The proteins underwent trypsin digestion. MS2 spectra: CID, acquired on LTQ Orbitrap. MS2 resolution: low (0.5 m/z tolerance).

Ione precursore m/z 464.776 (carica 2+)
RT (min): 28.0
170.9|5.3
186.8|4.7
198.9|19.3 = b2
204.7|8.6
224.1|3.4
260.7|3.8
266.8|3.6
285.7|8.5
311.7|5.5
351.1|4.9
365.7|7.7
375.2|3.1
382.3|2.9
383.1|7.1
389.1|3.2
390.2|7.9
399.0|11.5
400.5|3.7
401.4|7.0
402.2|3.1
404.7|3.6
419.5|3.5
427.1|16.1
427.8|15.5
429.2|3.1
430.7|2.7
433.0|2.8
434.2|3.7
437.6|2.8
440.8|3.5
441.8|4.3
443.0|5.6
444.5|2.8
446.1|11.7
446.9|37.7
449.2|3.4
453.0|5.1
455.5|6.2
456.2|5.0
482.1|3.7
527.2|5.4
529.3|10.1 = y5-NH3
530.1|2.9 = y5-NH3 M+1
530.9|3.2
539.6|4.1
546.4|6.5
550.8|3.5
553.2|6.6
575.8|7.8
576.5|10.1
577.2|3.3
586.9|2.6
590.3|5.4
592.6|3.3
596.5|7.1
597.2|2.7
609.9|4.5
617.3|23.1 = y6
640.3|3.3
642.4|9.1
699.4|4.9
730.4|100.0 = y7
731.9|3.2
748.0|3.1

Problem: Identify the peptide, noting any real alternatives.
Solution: VVIADVNAK - 95%

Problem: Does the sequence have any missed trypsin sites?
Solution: None present.